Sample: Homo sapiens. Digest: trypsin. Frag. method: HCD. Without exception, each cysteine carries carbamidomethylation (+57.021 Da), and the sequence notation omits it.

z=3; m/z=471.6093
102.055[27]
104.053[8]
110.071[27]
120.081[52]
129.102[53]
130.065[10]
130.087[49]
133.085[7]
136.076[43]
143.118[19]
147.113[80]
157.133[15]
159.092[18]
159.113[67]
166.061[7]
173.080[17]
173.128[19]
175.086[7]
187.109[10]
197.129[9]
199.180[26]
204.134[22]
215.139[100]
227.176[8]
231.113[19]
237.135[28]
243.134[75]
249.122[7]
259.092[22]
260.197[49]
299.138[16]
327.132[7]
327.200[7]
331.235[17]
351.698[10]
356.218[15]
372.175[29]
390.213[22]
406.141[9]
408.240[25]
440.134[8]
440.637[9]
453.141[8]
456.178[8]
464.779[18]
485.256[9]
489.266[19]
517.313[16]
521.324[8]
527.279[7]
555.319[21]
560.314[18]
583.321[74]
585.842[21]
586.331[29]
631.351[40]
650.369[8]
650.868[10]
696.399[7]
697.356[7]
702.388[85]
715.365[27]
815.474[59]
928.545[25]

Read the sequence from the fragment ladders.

The precursor is at m/z 471.6093, its charge is 3+, and its neutral mass is 1411.806 Da.

Beginning at water plus a proton (19.018), read the y ions from the C-terminus:
y1 147.113: +128.095 = K
y2 204.134: +57.021 = G
y? 560.314: +356.180 = a gap, left open
y? 631.351: +71.037 = A
y? 702.388: +71.037 = A
y? 815.474: +113.086 = L/I
y? 928.545: +113.071 = L/I
From the end of the y ladder to the whole peptide (MH+): 484.27 = a gap, left open

Here is the b series, read from the N-terminus and starting from a proton (1.007):
b2 243.134: +242.127 = possibly E + L/I, or K + N
b3 372.175: +129.041 = E
b4 485.256: +113.081 = L/I

Result: <gap 242.127>ELLLAA<gap 356.180>GK, incomplete where a mass is shown. Mass does not tell L from I, so L stands for either.

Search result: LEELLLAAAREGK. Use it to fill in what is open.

- LE: calculated 242.127, observed 242.127
- ARE: calculated 356.181, observed 356.180
The peptide's calculated mass is 1411.803 Da.

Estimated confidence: firm, 99%
Matched peaks: 215.139 is a2, 702.388 is y7, 147.113 is y1, 243.134 is b2, 815.474 is y8, 129.102 is y1-H2O, 130.087 is y1-NH3, 631.351 is y6, 372.175 is b3, 102.055 is immonium E, 199.180 is internal LL-CO, 928.545 is y9, 408.240 is y8++, 204.134 is y2, 259.092 is internal EE, 585.842 is y11++, 560.314 is y5, 464.779 is y9++, 356.218 is internal ELL, 187.109 is y2-NH3, 650.868 is y12++ isotope, 351.698 is y7++, 485.256 is b4, 650.369 is y12++, 227.176 is internal LL, 521.324 is y10++, 327.200 is internal LAAA